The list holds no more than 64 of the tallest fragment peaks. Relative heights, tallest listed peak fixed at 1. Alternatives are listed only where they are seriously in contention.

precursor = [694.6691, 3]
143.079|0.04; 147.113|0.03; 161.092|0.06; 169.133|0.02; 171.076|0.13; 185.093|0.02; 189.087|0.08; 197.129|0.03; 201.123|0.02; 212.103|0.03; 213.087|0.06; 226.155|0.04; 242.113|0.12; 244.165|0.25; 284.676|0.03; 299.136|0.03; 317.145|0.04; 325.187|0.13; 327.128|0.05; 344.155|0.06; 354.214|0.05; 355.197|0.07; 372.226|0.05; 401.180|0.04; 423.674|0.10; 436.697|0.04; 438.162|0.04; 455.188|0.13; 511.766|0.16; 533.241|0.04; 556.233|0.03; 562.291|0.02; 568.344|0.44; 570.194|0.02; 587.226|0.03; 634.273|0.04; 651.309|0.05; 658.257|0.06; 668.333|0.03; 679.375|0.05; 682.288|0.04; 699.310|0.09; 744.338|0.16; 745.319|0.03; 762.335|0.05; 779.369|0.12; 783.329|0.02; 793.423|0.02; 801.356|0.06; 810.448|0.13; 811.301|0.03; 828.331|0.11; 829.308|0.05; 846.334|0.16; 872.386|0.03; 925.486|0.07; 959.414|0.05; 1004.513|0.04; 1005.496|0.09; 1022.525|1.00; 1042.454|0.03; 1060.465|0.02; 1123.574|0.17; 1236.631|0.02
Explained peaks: {"y1 +K": 147.11, "y2 +P": 244.17, "y3 +Q": 372.23, "y5 +PV": 568.34, "y5++": 284.68, "y7 +NQ": 810.45, "y9 +PD": 1022.53, "y9++": 511.77, "y10 +T": 1123.57, "y10++": 562.29, "b2 +ST": 189.09, "b4 +AG": 317.15, "b8": 699.31, "b9 +M(ox)": 846.33, "b11 +IT": 1060.47, "y2-H2O": 226.16, "y3-H2O": 354.21, "y3-NH3": 355.20, "y6-NH3": 679.38, "y7-NH3": 793.42, "y9-H2O": 1004.51, "y9-NH3": 1005.50, "b2-H2O": 171.08, "b3-H2O": 242.11, "b4-H2O": 299.14, "b9-H2O": 828.33, "b9-NH3": 829.31, "b11-H2O": 1042.45, "a2": 161.09, "internal-PV-CO": 169.13, "internal-PD-CO": 185.09, "internal-PV": 197.13, "internal-PN": 212.10, "internal-PD": 213.09, "internal-QPV": 325.19, "internal-PDN": 327.13, "internal-PDNQ": 455.19, "internal-PDNQPV": 651.31}
Likeliest peptide: STAGPNGNM(ox)ITPDNQPVQPK
Reliability: 99%
Mods: oxidation on M9
Precursor mass error: +0.3 ppm
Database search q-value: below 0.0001
Protein: ferroxidase (SMACR_08169, A0A8S8ZNX5)
Location: 46-65
Organism: Sordaria macrospora
Cleavage: one end was not made by the enzyme
Residues whose order the peaks leave open: S1-T2, A3-G4, P5-N8, P12-D13, N14-Q15, P16-V17

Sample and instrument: Sample organism: Sordaria macrospora. Recorded for this sample: strain: R19027 (wild type); genotype: wild type; genome: PRJNA391581; material: mycelium; time: 7 days; medium: BMM liquid medium; method: trypsin digestion, pH 8. Peptides were produced with trypsin as the protease.